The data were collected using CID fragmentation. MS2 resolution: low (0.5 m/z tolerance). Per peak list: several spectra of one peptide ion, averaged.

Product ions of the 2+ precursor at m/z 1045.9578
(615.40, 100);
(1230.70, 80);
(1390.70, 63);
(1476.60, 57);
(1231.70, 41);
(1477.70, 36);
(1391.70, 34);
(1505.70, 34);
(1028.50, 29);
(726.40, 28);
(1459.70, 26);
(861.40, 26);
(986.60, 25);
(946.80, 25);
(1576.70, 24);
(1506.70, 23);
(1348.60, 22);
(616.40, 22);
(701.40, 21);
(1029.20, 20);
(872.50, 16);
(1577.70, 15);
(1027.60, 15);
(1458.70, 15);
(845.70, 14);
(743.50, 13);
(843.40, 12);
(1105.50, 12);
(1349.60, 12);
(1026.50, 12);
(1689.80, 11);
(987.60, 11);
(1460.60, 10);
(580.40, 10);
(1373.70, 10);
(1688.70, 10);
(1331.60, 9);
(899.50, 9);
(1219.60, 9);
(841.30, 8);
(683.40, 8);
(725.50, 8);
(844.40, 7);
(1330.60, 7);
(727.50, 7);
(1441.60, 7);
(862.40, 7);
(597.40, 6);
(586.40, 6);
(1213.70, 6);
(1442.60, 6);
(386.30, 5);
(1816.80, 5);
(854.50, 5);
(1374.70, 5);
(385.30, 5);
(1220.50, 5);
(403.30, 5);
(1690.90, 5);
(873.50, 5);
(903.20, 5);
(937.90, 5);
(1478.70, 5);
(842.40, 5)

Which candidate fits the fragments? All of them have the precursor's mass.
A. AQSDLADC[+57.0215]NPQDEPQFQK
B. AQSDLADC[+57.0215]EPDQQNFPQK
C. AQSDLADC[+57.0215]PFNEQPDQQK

The answer is C, AQSDLADC[+57.0215]PFNEQPDQQK.

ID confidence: confident
Assignments: y3-NH3 386.30 | y3 403.30 | b6 586.40 | y5-H2O 597.40 | y5 615.40 | y5 isotope 616.40 | b7-H2O 683.40 | b7 701.40 | y6-H2O 725.50 | y6-NH3 726.40 | y6-NH3 isotope 727.50 | y6 743.50 | b8-H2O 843.40 | y14++ 845.70 | y7-H2O 854.50 | b8 861.40 | b8 isotope 862.40 | y7 872.50 | y7 isotope 873.50 | y15++ 903.20 | y16++ 946.80 | y8 986.60 | y8 isotope 987.60 | b10 1105.50 | y10-NH3 1213.70 | b11 1219.60 | b11 isotope 1220.50 | y10 1230.70 | y10 isotope 1231.70 | b12-H2O 1330.60 | b12-NH3 1331.60 | b12 1348.60 | b12 isotope 1349.60 | y11-NH3 1373.70 | y11-NH3 isotope 1374.70 | y11 1390.70 | y11 isotope 1391.70 | b13-H2O 1458.70 | b13-NH3 1459.70 | b13-NH3 isotope 1460.60 | b13 1476.60 | b13 isotope 1477.70 | y12 1505.70 | y12 isotope 1506.70 | y13 1576.70 | y13 isotope 1577.70 | b15 1688.70 | y14 1689.80 | y14 isotope 1690.90 | b16 1816.80